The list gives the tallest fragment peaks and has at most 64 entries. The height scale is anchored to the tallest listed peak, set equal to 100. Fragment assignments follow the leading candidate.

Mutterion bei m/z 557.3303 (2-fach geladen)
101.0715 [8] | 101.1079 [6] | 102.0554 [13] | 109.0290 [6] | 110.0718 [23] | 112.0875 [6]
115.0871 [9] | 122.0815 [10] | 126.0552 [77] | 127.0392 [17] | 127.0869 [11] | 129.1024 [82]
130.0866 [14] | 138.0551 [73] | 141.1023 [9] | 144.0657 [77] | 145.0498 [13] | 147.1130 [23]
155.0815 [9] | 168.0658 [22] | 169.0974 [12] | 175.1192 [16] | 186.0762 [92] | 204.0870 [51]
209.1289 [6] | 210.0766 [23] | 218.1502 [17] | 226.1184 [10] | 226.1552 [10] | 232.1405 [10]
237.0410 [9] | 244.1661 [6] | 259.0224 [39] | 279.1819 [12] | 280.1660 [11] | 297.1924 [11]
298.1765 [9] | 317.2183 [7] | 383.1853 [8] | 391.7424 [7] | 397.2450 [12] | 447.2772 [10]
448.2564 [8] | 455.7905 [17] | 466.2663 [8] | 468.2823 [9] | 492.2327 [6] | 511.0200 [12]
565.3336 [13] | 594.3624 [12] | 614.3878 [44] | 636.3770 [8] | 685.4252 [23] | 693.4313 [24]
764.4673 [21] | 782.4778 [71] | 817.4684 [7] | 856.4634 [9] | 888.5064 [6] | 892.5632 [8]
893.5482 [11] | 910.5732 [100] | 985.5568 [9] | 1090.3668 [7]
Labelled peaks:
  147.1130 y1 +K
  218.1502 y2 +A
  317.2183 y3 +V
  614.3878 y6 +PTV
  685.4252 y7 +A
  782.4778 y8 +P
  391.7424 y8++
  226.1552 b2 +KP
  297.1924 b3 +A
  594.3624 b6 +PTV
  693.4313 b7 +V
  764.4673 b8 +A
  129.1024 y1-H2O
  130.0866 y1-NH3
  209.1289 b2-NH3
  279.1819 b3-H2O
  280.1660 b3-NH3
  101.1079 a1
  138.0551 oxonium HexNAc fragment
  144.0657 oxonium HexNAc fragment
  168.0658 oxonium HexNAc-2H2O
  186.0762 oxonium HexNAc-H2O
  204.0870 oxonium HexNAc
  455.7905 Y0++
  910.5732 Y0
  141.1023 internal PA-CO
  169.0974 internal PA
  298.1765 internal PTV
  397.2450 internal PTVV
  466.2663 internal PAPTV
  468.2823 internal PTVVA
  565.3336 internal PAPTVV
Top hit: KPAPT(+203.08)VVAK, strong, 90%
Formula: C50H88N12O16; Monoisotopic mass: 1112.6441 Da; Precursor error: +1.7 ppm; Precursor neutral mass: 1112.646 Da; Residues whose order the peaks leave open: P4-V6

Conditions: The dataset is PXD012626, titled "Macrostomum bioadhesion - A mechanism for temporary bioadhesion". Organism of origin: Macrostomum lignano. The sample: strain: DV1. Digestion of the proteins employed trypsin. These are HCD spectra acquired on Q Exactive.